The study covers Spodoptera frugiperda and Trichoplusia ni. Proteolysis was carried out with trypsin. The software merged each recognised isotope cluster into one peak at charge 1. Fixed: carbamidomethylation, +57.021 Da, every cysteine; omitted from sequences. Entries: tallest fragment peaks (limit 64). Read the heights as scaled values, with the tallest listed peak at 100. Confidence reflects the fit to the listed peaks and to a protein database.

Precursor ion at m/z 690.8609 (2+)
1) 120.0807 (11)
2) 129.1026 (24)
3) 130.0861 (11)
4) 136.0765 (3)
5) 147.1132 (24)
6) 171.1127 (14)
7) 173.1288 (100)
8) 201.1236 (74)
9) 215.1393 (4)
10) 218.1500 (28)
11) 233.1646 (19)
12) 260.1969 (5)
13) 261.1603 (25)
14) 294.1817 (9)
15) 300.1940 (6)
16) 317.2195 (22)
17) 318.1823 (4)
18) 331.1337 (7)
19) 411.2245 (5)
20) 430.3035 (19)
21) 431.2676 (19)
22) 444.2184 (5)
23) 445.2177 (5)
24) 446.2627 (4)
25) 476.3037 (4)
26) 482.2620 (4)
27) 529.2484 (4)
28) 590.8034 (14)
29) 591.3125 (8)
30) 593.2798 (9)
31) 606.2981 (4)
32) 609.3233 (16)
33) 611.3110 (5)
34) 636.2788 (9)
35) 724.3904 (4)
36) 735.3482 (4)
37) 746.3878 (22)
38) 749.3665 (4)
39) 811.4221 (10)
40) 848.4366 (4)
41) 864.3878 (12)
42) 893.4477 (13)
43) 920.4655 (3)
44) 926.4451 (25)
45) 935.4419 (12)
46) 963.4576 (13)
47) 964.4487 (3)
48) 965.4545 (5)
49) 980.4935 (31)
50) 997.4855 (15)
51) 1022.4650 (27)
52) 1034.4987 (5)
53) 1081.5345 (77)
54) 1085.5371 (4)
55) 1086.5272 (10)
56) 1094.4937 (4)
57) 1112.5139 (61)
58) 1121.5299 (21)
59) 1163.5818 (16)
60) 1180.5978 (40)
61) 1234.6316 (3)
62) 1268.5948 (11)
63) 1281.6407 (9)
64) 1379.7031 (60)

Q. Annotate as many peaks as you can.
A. y1 +K (147.1132), y2 +A (218.1500), y4 +LN(deam) (446.2627), y5 +Y (609.3233), y6 +H (746.3878), y7 +F (893.4477), y8 +S (980.4935), y9 +T (1081.5345), y10 +V (1180.5978), y10^2 (590.8034), b2 +TV (201.1236), b3 +V (300.1940), b10 (1163.5818), b11 +A (1234.6316), y1-H2O (129.1026), y1-NH3 (130.0861), y8-NH3 (963.4576), a2 (173.1288), imm. F (120.0807), imm. Y (136.0765)

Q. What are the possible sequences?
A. TVVTSFHYLN(deam)AK, 98%

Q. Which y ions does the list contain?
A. y1, y2, y4, y5, y6, y7, y8, y9 and y10.

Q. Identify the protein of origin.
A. Sequestosome-1-like isoform X1 (LOC113496361, A0A7E5VT66, Trichoplusia ni), residues 29 to 40.

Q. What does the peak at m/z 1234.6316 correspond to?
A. The identity of the m/z 1234.6316 peak is b11: the first 11 residues (TVVTSFHYLNA), charge 1+.

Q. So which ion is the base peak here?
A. The annotation at m/z 173.1288 is a2, which stands for the first 2 residues (TV), charge 1+, minus CO.